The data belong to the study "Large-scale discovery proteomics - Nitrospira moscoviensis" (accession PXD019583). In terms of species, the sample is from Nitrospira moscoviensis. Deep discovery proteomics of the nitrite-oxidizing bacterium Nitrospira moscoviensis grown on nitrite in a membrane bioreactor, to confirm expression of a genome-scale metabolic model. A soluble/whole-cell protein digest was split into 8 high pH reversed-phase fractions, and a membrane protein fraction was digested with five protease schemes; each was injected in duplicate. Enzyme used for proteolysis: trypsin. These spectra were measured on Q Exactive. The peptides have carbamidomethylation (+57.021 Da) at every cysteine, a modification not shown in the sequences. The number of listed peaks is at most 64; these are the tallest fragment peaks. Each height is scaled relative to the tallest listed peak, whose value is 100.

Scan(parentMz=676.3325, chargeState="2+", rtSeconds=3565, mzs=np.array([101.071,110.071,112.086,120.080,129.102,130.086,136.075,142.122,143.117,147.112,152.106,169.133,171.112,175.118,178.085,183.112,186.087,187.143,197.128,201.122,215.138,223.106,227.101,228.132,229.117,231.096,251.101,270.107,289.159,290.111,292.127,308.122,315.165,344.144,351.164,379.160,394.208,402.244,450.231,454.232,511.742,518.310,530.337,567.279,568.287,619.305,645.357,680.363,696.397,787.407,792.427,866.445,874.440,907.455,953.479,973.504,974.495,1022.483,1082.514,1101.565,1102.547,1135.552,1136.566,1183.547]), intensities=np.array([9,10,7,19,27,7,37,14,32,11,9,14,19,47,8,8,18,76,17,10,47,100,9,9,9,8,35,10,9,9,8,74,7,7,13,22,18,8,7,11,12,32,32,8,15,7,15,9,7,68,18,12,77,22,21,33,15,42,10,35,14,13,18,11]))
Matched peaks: 175.12 (y1) | 518.31 (y4) | 787.41 (y7) | 394.21 (y7^2+) | 874.44 (y8) | 973.50 (y9) | 1101.57 (y11) | 251.10 (b2) | 308.12 (b3) | 379.16 (b4) | 290.11 (b3-18) | 223.11 (a2) | 351.16 (a4) | 143.12 (int AV-28) | 171.11 (int AV) | 201.12 (int DL-28) | 228.13 (int GAV) | 229.12 (int DL) | 270.11 (int PGD) | 292.13 (int YGA) | 315.17 (int GAVS) | 112.09 (imm. R-17) | 136.08 (imm. Y)
Suggested sequence: SYGAVSPGDLVMR
Reliability: almost certain
PTMs: none | Molecular formula: C58H94N16O19S | Calculated mass: 1350.6602 Da | Share of listed intensity explained: 52% | Cleavages seen: 7 of 12 | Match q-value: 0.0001 | Taxon: Nitrospira moscoviensis | Observed mass: 1350.650 Da | Order taken from the database: S1-Y2, P7-D9, L10-M12
Likely interfering peptide: LTIDDFDKINR (2+, m/z 675.35): 215.14 (b2) | 289.16 (y2) | 402.24 (y3) | 530.34 (y4) | 792.43 (y6) | 907.46 (y7) | 1022.48 (y8)